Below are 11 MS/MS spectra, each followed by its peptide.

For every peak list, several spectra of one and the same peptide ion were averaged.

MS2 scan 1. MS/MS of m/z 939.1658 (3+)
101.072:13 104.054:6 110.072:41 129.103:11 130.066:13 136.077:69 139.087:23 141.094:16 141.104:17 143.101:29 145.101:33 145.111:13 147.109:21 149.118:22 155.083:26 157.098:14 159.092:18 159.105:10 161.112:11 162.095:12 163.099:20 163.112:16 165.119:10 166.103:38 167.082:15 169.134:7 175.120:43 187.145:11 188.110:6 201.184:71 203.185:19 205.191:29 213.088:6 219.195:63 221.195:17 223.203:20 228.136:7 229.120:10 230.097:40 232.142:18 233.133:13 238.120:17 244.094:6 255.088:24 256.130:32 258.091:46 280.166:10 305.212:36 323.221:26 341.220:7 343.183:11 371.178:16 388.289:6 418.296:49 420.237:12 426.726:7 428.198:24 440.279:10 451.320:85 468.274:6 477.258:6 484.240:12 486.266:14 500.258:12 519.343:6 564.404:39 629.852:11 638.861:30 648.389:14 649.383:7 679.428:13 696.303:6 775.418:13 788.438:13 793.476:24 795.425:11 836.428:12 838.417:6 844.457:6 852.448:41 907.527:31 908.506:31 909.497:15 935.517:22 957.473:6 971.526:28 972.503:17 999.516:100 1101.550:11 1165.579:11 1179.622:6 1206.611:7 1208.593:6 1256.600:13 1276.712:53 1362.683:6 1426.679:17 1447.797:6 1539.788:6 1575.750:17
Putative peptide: [+304.2054]-LTEM[+15.9949]GFPC[+57.0215]IGLPGTIDNDIK[+304.2054]
Est. probability: 0.99
Elemental formula: C110[13C]14H203N29[15N]2O38S2
From protein: ATP-dependent 6-phosphofructokinase isozyme 1 (pfkA, P0A796)
Stretches of unproven order: P7-C8, I9-L11, P12-I15
Assigned peaks: 451.320 y1, 564.404 y2, 679.428 y3, 793.476 y4, 908.506 y5, 1276.712 y9, 638.861 y9^2, 418.296 b1, 519.343 b2, 648.389 b3, 795.425 b4, 852.448 b5, 999.516 b6, 1256.600 b8, 1539.788 b11, 629.852 y9-H2O^2, 788.438 b5-CH4SO, 935.517 b6-CH4SO, 971.526 a6, 238.120 int PGT-H2O, 256.130 int PGT, 371.178 int PC[+57.0215]I, 428.198 int PC[+57.0215]IG, 484.240 int PGTID, 104.054 immonium M, 305.212 tag ion, 649.383 b3 M+1, 909.497 y5 M+1

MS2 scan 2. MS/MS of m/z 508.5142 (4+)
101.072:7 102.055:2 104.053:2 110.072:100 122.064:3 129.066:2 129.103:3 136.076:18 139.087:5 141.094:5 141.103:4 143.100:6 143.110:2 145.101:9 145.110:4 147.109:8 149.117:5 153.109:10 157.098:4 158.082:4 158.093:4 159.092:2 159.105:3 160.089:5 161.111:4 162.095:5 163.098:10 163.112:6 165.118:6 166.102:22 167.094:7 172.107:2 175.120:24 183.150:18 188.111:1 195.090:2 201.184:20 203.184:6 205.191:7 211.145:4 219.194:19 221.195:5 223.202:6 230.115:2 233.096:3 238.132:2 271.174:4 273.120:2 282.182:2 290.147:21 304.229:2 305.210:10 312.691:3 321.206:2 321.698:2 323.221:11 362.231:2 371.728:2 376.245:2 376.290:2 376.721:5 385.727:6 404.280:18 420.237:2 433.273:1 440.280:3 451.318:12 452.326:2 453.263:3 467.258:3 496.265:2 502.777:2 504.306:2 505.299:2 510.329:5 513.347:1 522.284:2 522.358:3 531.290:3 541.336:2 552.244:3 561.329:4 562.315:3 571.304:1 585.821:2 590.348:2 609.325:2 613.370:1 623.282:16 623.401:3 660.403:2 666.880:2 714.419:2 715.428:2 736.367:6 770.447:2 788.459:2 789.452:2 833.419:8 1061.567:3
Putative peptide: [+304.2054]-VHTQYAGHPIAFDDR
Est. probability: 0.99
Elemental formula: C84[13C]7H135N26[15N]O26
From protein: Ribosomal large subunit pseudouridine synthase C (rluC, P0AA39)
Stretches of unproven order: F12-D13
Assigned peaks: 175.120 y1, 290.147 y2, 552.244 y4, 623.282 y5, 736.367 y6, 833.419 y7, 404.280 b1, 541.336 b2, 271.174 b2^2, 321.698 b3^2, 770.447 b4, 385.727 b4^2, 467.258 b5^2, 502.777 b6^2, 1061.567 b7, 531.290 b7^2, 158.093 y1-NH3, 273.120 y2-NH3, 312.691 b3-H2O^2, 376.721 b4-H2O^2, 522.284 b7-H2O^2, 376.290 a1, 513.347 a2, 129.066 int AG, 167.094 int GH-CO, 183.150 int PI-CO, 195.090 int GH, 211.145 int PI, 230.115 int TQ, 282.182 int PIA, 101.072 immonium Q, 110.072 immonium H, 136.076 immonium Y, 305.210 tag ion

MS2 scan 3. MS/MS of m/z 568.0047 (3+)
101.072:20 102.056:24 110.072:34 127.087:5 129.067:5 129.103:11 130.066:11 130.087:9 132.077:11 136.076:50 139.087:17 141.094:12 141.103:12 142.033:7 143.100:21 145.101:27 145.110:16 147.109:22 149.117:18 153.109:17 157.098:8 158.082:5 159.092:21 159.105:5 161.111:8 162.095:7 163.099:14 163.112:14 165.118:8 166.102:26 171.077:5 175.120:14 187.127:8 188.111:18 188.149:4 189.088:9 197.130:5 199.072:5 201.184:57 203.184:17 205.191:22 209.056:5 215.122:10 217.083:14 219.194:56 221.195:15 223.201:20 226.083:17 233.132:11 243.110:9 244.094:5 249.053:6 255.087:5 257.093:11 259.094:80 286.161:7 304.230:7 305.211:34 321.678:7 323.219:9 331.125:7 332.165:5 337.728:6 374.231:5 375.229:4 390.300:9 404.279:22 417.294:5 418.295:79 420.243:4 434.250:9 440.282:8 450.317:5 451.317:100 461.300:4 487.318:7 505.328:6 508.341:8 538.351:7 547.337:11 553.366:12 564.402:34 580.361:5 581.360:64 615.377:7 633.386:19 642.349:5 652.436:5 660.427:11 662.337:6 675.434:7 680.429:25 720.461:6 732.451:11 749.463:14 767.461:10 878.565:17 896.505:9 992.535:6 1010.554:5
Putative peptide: [+304.2054]-LYVSENQLK[+304.2054]
Est. probability: 0.99
Elemental formula: C63[13C]14H128N18[15N]2O22
From protein: Beta sliding clamp (dnaN, P0A988)
Stretches of unproven order: none
Assigned peaks: 451.317 y1, 564.402 y2, 418.295 b1, 581.360 b2, 680.429 b3, 767.461 b4, 896.505 b5, 1010.554 b6, 675.434 y3-NH3, 992.535 b6-H2O, 390.300 a1, 553.366 a2, 652.436 a3, 331.125 int SEN, 101.072 immonium Q, 102.056 immonium E, 136.076 immonium Y, 305.211 tag ion

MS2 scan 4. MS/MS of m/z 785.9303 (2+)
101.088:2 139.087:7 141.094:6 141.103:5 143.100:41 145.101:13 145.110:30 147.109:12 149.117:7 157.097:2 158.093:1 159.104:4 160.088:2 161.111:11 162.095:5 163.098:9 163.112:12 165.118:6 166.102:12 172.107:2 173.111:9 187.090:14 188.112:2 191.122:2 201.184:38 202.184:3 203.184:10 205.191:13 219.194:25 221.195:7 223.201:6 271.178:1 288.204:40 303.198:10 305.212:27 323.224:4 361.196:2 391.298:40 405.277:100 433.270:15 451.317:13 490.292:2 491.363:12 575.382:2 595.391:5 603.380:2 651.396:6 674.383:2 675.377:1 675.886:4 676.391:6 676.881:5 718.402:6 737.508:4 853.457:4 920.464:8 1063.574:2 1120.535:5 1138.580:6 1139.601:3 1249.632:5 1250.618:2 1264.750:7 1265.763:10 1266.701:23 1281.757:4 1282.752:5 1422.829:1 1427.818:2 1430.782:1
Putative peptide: [+304.2054]-QGLDSDAEK[+304.2054]
Est. probability: 0.99
Elemental formula: C52[13C]14H111N17[15N]2O24
From protein: Thiol:disulfide interchange protein DsbC (dsbC, P0AEG6)
Stretches of unproven order: S5-D6, A7-E8
Assigned peaks: 451.317 y1, 651.396 y3, 853.457 y5, 1138.580 y8, 433.270 b1, 490.292 b2, 603.380 b3, 718.402 b4, 920.464 b6, 1120.535 b8, 405.277 a1, 575.382 a3, 305.212 tag ion, 1139.601 y8 M+1

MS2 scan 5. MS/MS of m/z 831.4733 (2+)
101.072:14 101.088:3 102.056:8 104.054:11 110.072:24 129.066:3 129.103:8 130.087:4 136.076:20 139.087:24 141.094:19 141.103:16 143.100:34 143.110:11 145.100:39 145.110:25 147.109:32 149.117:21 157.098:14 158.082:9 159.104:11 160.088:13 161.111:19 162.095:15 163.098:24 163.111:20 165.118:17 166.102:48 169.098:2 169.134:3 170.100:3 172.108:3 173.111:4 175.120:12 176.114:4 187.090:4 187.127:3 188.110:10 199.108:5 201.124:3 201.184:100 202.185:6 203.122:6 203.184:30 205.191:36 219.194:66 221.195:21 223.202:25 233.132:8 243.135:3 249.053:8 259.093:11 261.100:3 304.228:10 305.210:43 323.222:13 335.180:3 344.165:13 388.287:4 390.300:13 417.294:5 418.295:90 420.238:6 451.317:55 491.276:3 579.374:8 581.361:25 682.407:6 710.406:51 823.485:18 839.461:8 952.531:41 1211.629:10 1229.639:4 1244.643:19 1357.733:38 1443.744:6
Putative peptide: [+304.2054]-LYELEMQK[+304.2054]
Est. probability: 0.99
Elemental formula: C61[13C]14H124N16[15N]2O21S
From protein: Peptide chain release factor RF2 (prfB, P07012)
Stretches of unproven order: none
Assigned peaks: 451.317 y1, 579.374 y2, 839.461 y4, 420.238 y4^2, 1244.643 y7, 418.295 b1, 581.361 b2, 710.406 b3, 823.485 b4, 952.531 b5, 1211.629 b7, 390.300 a1, 682.407 a3, 101.072 immonium Q, 102.056 immonium E, 104.054 immonium M, 136.076 immonium Y, 305.210 tag ion

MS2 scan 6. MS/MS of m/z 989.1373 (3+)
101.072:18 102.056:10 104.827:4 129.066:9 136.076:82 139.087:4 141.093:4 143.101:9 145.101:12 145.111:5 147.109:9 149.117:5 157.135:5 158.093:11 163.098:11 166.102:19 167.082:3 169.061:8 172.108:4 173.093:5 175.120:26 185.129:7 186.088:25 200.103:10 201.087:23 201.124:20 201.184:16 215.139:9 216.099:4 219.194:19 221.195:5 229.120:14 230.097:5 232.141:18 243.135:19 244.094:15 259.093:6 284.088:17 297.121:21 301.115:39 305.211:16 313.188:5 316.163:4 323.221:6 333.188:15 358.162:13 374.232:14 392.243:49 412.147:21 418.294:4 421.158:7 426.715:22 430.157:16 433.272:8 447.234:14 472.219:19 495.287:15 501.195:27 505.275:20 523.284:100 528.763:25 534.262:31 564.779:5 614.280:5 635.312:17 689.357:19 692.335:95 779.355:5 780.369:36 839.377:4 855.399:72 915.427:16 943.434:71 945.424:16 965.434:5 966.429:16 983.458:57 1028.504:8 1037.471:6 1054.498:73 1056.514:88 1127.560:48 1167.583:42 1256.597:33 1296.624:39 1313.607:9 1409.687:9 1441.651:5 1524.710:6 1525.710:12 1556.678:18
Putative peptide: [+304.2054]-SMPC[+57.0215]YIAEGQDIELAQYGTSNTGR
Est. probability: 0.99
Elemental formula: C118[13C]7H197N34[15N]O44S2
From protein: Glutamate--cysteine ligase (gshA, P0A6W9)
Stretches of unproven order: P3-C4
Assigned peaks: 175.120 y1, 232.141 y2, 333.188 y3, 447.234 y4, 534.262 y5, 635.312 y6, 692.335 y7, 855.399 y8, 983.458 y9, 1054.498 y10, 1167.583 y11, 1296.624 y12, 1409.687 y13, 1524.710 y14, 392.243 b1, 523.284 b2, 780.369 b4, 943.434 b5, 1056.514 b6, 1127.560 b7, 1256.597 b8, 1313.607 b9, 1441.651 b10, 1556.678 b11, 158.093 y1-NH3, 316.163 y3-NH3, 965.434 y9-H2O, 966.429 y9-NH3, 1037.471 y10-NH3, 505.275 b2-H2O, 495.287 a2, 915.427 a5, 157.135 int IA-CO, 172.108 int AQ-CO, 173.093 int AE-CO, 185.129 int IA, 186.088 int GQ, 200.103 int AQ, 201.087 int AE, 201.124 int DI-CO, 215.139 int IE-CO, 216.099 int NT, 229.120 int DI, 243.135 int IE, 244.094 int QD, 301.115 int GQD, 313.188 int LAQ, 358.162 int DIE, 421.158 int PC[+57.0215]Y, 430.157 int EGQD, 101.072 immonium Q, 102.056 immonium E, 136.076 immonium Y, 305.211 tag ion

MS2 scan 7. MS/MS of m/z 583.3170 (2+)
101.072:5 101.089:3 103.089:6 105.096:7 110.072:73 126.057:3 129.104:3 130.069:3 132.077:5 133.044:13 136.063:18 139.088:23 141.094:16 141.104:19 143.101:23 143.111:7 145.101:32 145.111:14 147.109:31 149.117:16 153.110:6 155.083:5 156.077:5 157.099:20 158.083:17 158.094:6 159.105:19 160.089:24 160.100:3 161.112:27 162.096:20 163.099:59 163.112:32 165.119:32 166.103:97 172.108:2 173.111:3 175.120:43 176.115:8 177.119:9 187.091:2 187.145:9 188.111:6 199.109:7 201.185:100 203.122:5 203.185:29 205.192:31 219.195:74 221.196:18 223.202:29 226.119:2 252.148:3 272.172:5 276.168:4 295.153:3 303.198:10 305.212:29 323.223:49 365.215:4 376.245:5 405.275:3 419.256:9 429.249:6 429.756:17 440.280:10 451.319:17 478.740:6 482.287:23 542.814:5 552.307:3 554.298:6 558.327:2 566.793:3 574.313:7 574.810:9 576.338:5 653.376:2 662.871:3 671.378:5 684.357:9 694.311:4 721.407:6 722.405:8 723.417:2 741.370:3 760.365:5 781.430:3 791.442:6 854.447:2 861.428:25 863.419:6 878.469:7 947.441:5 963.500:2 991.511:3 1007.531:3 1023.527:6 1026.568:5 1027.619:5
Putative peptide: [+304.2054]-TYDGIHR
Est. probability: 0.90
Elemental formula: C44[13C]7H80N15[15N]O15
From protein: Peroxiredoxin Bcp (bcp, P0AE52)
Stretches of unproven order: Y2-D3
Assigned peaks: 175.120 y1, 482.287 y4, 760.365 y6, 684.357 b3, 741.370 b4, 854.447 b5, 991.511 b6, 158.094 y1-NH3, 295.153 y2-NH3, 574.313 prec-H2O^2, 574.810 prec-NH3^2, 110.072 immonium H, 305.212 tag ion

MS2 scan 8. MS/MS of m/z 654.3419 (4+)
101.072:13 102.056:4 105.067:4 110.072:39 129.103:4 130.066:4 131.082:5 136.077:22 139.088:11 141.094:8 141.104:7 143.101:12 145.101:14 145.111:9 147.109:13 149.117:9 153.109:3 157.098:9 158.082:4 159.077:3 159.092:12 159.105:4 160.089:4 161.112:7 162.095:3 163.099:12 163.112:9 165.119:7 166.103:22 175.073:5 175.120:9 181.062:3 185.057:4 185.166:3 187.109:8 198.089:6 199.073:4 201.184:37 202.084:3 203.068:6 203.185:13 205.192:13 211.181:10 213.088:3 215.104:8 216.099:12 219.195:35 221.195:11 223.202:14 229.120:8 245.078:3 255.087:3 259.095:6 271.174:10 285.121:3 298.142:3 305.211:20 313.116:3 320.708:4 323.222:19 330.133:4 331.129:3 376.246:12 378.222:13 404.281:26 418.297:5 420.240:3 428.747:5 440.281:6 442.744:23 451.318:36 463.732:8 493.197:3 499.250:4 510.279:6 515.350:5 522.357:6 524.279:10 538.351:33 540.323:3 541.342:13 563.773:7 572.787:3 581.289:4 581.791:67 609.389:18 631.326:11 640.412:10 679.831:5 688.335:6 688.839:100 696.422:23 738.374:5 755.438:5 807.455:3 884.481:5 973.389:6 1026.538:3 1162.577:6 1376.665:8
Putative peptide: [+304.2054]-VHVDEYDVDVIDSQSASK[+304.2054]
Est. probability: 0.99
Elemental formula: C99[13C]14H180N28[15N]2O40
From protein: Alkyl hydroperoxide reductase subunit F (ahpF, P35340)
Stretches of unproven order: D12-Q14
Assigned peaks: 451.318 y1, 538.351 y2, 609.389 y3, 696.422 y4, 1026.538 y7, 404.281 b1, 541.342 b2, 271.174 b2^2, 640.412 b3, 320.708 b3^2, 755.438 b4, 378.222 b4^2, 884.481 b5, 442.744 b5^2, 524.279 b6^2, 1162.577 b7, 581.791 b7^2, 631.326 b8^2, 1376.665 b9, 688.839 b9^2, 738.374 b10^2, 807.455 y5-NH3, 572.787 b7-H2O^2, 679.831 b9-H2O^2, 131.082 int SA-CO, 159.077 int SA, 175.073 int DS-CO, 185.057 int DS-H2O, 187.109 int VD-CO, 198.089 int SQ-H2O, 203.068 int DS, 215.104 int VD, 216.099 int SQ, 229.120 int ID, 245.078 int DE, 313.116 int DSQ-H2O, 330.133 int DVD, 331.129 int DSQ, 493.197 int YDVD, 101.072 immonium Q, 102.056 immonium E, 110.072 immonium H, 136.077 immonium Y, 305.211 tag ion

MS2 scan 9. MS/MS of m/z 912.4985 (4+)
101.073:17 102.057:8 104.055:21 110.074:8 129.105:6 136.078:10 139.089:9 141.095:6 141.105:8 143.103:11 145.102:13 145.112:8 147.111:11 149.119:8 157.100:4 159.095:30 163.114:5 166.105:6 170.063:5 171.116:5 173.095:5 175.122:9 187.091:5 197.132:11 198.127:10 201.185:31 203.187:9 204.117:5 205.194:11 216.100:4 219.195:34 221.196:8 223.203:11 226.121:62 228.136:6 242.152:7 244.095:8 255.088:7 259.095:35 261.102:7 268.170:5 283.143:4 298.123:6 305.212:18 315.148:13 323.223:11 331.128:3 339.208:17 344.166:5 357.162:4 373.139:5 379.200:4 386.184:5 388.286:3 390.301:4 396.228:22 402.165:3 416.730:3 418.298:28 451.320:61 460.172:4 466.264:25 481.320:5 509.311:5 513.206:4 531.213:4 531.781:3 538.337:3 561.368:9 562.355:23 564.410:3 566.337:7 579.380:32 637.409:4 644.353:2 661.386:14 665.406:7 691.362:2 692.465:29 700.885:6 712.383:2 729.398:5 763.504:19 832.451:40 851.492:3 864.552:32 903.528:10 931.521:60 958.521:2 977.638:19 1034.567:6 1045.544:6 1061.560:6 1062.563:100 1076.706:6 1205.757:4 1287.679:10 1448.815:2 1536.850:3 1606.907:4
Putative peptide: [+304.2054]-LQDGNVMPQLGLGVWQASNEEVITAIQK[+304.2054]
Est. probability: 0.99
Elemental formula: C147[13C]14H264N42[15N]2O49S
From protein: Methylglyoxal reductase DkgA (dkgA, Q46857)
Stretches of unproven order: Q2-D3, G4-N5, P8-Q9, L10-Q16, A17-E20
Assigned peaks: 451.320 y1, 579.380 y2, 692.465 y3, 763.504 y4, 864.552 y5, 977.638 y6, 1076.706 y7, 1205.757 y8, 1606.907 y12, 418.298 b1, 661.386 b3, 832.451 b5, 931.521 b6, 1062.563 b7, 1287.679 b9, 561.368 y2-H2O, 562.355 y2-NH3, 1045.544 b7-NH3, 390.301 a1, 903.528 a6, 1034.567 a7, 129.105 int GV-CO, 157.100 int GV, 171.116 int LG, 173.095 int TA, 198.127 int PQ-CO, 216.100 int QD-CO, 226.121 int PQ, 228.136 int GLG, 242.152 int QL, 244.095 int QD, 259.095 int EE, 315.148 int WQ, 331.128 int SNE, 339.208 int PQL, 357.162 int MPQ, 373.139 int NEE, 386.184 int WQA, 396.228 int PQLG, 402.165 int ASNE, 460.172 int SNEE, 509.311 int PQLGL, 566.337 int PQLGLG, 101.073 immonium Q, 102.057 immonium E, 104.055 immonium M, 159.095 immonium W, 305.212 tag ion

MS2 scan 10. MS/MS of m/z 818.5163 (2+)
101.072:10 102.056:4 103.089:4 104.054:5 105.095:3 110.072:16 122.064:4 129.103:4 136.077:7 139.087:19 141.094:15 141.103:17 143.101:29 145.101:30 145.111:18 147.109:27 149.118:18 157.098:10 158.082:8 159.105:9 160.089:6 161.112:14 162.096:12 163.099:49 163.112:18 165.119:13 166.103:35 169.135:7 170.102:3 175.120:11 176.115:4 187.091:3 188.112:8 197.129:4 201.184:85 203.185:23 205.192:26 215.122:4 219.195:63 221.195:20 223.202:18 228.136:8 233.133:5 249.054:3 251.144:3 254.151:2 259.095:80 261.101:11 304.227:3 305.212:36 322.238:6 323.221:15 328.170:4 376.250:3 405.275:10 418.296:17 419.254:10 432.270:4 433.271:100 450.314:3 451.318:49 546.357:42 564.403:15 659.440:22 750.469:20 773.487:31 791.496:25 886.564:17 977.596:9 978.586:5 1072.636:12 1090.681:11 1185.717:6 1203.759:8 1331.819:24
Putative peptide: [+304.2054]-QIINIGELK[+304.2054]
Est. probability: 0.99
Elemental formula: C60[13C]14H130N18[15N]2O20
From protein: Imidazole glycerol phosphate synthase subunit HisF (hisF, P60664)
Stretches of unproven order: G6-E7
Assigned peaks: 451.318 y1, 564.403 y2, 750.469 y4, 977.596 y6, 1090.681 y7, 1203.759 y8, 433.271 b1, 546.357 b2, 659.440 b3, 773.487 b4, 886.564 b5, 1072.636 b7, 1185.717 b8, 405.275 a1, 101.072 immonium Q, 102.056 immonium E, 305.212 tag ion, 978.586 y6 M+1

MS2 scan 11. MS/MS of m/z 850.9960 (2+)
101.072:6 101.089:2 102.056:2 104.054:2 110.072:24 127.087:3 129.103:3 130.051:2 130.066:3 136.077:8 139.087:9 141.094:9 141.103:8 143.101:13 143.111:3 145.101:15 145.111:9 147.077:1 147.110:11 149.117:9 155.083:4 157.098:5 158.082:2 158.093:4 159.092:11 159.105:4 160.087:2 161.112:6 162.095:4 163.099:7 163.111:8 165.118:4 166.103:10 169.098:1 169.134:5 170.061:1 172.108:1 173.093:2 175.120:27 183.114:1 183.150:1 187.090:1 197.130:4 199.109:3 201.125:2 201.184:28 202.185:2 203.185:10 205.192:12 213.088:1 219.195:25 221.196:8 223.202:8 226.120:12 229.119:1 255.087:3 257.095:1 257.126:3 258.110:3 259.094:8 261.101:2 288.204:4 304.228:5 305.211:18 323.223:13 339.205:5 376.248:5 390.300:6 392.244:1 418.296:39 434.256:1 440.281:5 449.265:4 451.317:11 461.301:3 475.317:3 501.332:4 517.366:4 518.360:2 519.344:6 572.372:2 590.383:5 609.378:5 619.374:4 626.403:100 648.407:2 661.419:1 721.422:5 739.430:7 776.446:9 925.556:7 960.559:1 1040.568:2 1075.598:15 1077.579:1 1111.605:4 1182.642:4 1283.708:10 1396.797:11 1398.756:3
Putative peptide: [+304.2054]-LTAADLADPQLLR
Est. probability: 0.99
Elemental formula: C68[13C]7H129N20[15N]O23
From protein: N-succinylarginine dihydrolase (astB, P76216)
Stretches of unproven order: L6-A7, P9-L11
Assigned peaks: 175.120 y1, 288.204 y2, 626.403 y5, 925.556 y8, 1040.568 y9, 1111.605 y10, 1182.642 y11, 1283.708 y12, 418.296 b1, 519.344 b2, 590.383 b3, 661.419 b4, 776.446 b5, 960.559 b7, 1075.598 b8, 158.093 y1-NH3, 609.378 y5-NH3, 501.332 b2-H2O, 572.372 b3-H2O, 1396.797 b11-NH3, 390.300 a1, 258.110 int AAD, 339.205 int PQL, 101.072 immonium Q, 305.211 tag ion

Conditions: The biological material was derived from Escherichia coli. MS/MS fragmentation: HCD.